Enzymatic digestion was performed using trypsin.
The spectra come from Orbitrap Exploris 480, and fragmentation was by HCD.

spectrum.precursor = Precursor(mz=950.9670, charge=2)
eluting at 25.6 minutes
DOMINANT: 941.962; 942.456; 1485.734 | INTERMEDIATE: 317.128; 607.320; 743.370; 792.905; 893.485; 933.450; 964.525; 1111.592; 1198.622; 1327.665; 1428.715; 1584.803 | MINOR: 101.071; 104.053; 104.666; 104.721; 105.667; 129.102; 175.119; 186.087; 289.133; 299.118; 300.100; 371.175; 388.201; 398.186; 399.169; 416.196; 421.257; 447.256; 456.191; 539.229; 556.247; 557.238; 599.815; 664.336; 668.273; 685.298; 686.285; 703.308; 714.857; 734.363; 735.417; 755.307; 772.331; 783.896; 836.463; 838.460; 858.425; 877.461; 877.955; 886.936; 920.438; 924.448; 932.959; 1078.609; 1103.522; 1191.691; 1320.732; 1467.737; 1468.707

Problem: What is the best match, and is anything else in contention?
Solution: {"QGMVGTESFAGTKGEFVR": 0.99}

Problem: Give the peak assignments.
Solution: a1+ (101.071); imm. M (104.053); y1+ (175.119); b2+ (186.087); a3+ (289.133); b3-H2O+ (299.118); b3-NH3+ (300.100); b3+ (317.128); a4+ (388.201); b4-H2O+ (398.186); b4-NH3+ (399.169); b4+ (416.196); y3+ (421.257); b5-NH3+ (456.191); b6-NH3+ (557.238); y11++ (599.815); y5+ (607.320); y12++ (664.336); b7-H2O+ (685.298); b7-NH3+ (686.285); b7+ (703.308); y13++ (714.857); y14-H2O++ (734.363); y6+ (735.417); y14++ (743.370); b8-H2O+ (772.331); y15-H2O++ (783.896); y15++ (792.905); y7+ (836.463); y16++ (858.425); y17++ (886.936); y8+ (893.485); p-H2O++ (941.962); p-NH3++ (942.456); y9+ (964.525); y10+ (1111.592); y11+ (1198.622); y12+ (1327.665); y13+ (1428.715); y14-NH3+ (1468.707); y14+ (1485.734); y15+ (1584.803)

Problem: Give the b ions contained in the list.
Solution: b2, b3, b4 and b7.

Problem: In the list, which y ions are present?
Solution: y1, y3, y5, y6, y7, y8, y9, y10, y11, y12, y13, y14, y15, y16 and y17.

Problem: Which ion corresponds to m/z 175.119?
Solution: The signal at m/z 175.119 is annotated y1+: the last residue (R), charge 1+.

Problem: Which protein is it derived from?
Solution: Xylose isomerase domain protein TIM barrel (Amuc_0254, B2UME8), residues 134 to 151.